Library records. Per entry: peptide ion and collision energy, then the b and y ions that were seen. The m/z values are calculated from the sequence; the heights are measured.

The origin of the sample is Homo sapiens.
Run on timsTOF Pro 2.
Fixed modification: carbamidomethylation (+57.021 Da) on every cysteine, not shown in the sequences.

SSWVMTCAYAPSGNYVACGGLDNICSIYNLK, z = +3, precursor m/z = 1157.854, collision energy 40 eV
1697.799 : 395 [y15], 1626.761 : 116 [y14], 1390.627 : 267 [y25^2+], 1341.560 : 140 [b12],
1310.612 : 616 [y24^2+], 1275.094 : 128 [y23^2+], 1239.604 : 128 [y10], 1193.562 : 593 [y22^2+],
1158.043 : 1000 [y21^2+], 1157.475 : 291 [b10], 1124.577 : 384 [y9], 1086.438 : 116 [b9],
1066.001 : 140 [y19^2+], 1010.534 : 512 [y8], 923.375 : 128 [b8], 898.937 : 593 [y16^2+],
897.450 : 256 [y7], 852.338 : 686 [b7], 813.884 : 651 [y14^2+], 737.419 : 558 [y6],
692.307 : 558 [b6], 676.848 : 279 [y11^2+], 650.387 : 128 [y5], 591.260 : 116 [b5],
537.303 : 918 [y4], 460.219 : 593 [b4], 374.240 : 826 [y3], 361.151 : 546 [b3],
260.197 : 116 [y2]

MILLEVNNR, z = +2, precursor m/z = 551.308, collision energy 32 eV
970.568 : 444 [y8], 857.484 : 968 [y7], 744.400 : 1000 [y6], 631.316 : 702 [y5],
600.343 : 282 [b5], 502.273 : 460 [y4], 471.300 : 339 [b4], 403.205 : 306 [y3],
358.216 : 258 [b3], 245.132 : 573 [b2]

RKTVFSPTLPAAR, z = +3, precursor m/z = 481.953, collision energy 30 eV
725.430 : 171 [y7], 719.420 : 400 [b6], 632.388 : 414 [b5], 628.378 : 329 [y6],
527.330 : 757 [y5], 414.246 : 371 [y4], 408.740 : 829 [b7^2+], 386.251 : 300 [b3],
360.214 : 1000 [b6^2+], 317.193 : 714 [y3], 285.203 : 814 [b2], 246.156 : 571 [y2]

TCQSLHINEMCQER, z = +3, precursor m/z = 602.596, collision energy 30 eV
1216.520 : 935 [y9], 1214.529 : 426 [b10], 1083.489 : 426 [b9], 1079.461 : 639 [y8],
966.377 : 1000 [y7], 852.866 : 180 [y13^2+], 852.334 : 705 [y6], 772.851 : 508 [y12^2+],
727.319 : 459 [b6], 723.291 : 459 [y5], 708.822 : 361 [y11^2+], 665.306 : 639 [y10^2+],
608.763 : 885 [y9^2+], 592.251 : 738 [y4], 590.260 : 443 [b5], 540.234 : 164 [y8^2+],
477.727 : 836 [b8^2+], 432.220 : 721 [y3], 262.086 : 771 [b2]

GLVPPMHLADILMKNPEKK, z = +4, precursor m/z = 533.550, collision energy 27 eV
987.566 : 646 [y8], 882.979 : 494 [y15^2+], 874.482 : 127 [y7], 768.932 : 139 [y13^2+],
743.441 : 342 [y6], 615.346 : 316 [y5], 516.271 : 620 [b10^2+], 501.303 : 127 [y4],
494.286 : 1000 [y8^2+], 275.208 : 127 [y2]

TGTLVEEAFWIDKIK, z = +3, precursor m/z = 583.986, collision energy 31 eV
1377.741 : 292 [y11], 1278.673 : 94 [y10], 1149.630 : 94 [y9], 1020.588 : 113 [y8],
949.551 : 321 [y7], 802.482 : 1000 [y6], 796.440 : 141 [y13^2+], 745.916 : 217 [y12^2+],
689.374 : 330 [y11^2+], 639.840 : 292 [y10^2+], 616.403 : 462 [y5], 601.319 : 443 [b6],
575.319 : 358 [y9^2+], 510.797 : 755 [y8^2+], 503.319 : 604 [y4], 475.279 : 226 [y7^2+],
401.745 : 528 [y6^2+], 388.292 : 236 [y3], 260.197 : 566 [y2], 260.124 : 208 [b3]

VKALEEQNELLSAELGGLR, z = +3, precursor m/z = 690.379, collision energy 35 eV
1271.695 : 79 [y12], 1267.689 : 103 [b11], 1157.652 : 286 [y11], 1154.605 : 817 [b10],
1041.521 : 659 [b9], 1028.610 : 460 [y10], 915.526 : 889 [y9], 912.479 : 159 [b8],
802.442 : 1000 [y8], 798.436 : 341 [b7], 715.410 : 937 [y7], 713.383 : 492 [b13^2+],
670.377 : 87 [b6], 644.373 : 437 [y6], 634.348 : 405 [b11^2+], 577.806 : 79 [b10^2+],
541.334 : 190 [b5], 521.264 : 405 [b9^2+], 515.330 : 659 [y5], 456.743 : 437 [b8^2+],
412.292 : 286 [b4], 402.246 : 238 [y4], 345.224 : 341 [y3], 288.203 : 190 [y2]

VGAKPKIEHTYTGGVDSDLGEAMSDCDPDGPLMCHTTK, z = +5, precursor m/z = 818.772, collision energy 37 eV
1256.576 : 275 [y11], 1113.556 : 475 [b22^2+], 1078.037 : 312 [b21^2+], 1061.610 : 750 [b10],
1061.421 : 150 [y19^2+], 1044.496 : 562 [y9], 1032.910 : 300 [y18^2+], 987.475 : 650 [y8],
985.005 : 513 [b19^2+], 932.870 : 550 [y16^2+], 928.463 : 488 [b18^2+], 867.350 : 525 [y15^2+],
827.433 : 575 [b16^2+], 823.834 : 288 [y14^2+], 769.920 : 275 [b15^2+], 720.386 : 737 [b14^2+],
691.875 : 375 [b13^2+], 686.305 : 650 [y12^2+], 663.364 : 1000 [b12^2+], 646.298 : 500 [y5],
628.792 : 625 [y11^2+], 612.840 : 312 [b11^2+], 580.265 : 888 [y10^2+], 522.752 : 337 [y9^2+],
494.241 : 550 [y8^2+], 486.267 : 312 [y4], 356.229 : 288 [b4]

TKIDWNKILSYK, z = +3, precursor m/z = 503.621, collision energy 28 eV
1166.620 : 569 [y9], 1051.594 : 281 [y8], 886.478 : 320 [b7], 865.514 : 150 [y7],
751.471 : 65 [y6], 644.340 : 307 [b5], 640.356 : 235 [y10^2+], 623.376 : 301 [y5],
583.814 : 294 [y9^2+], 526.300 : 706 [y8^2+], 510.292 : 346 [y4], 500.285 : 333 [b8^2+],
458.261 : 301 [b4], 433.261 : 438 [y7^2+], 397.208 : 490 [y3], 376.239 : 163 [y6^2+],
343.234 : 177 [b3], 310.176 : 1000 [y2], 230.150 : 222 [b2]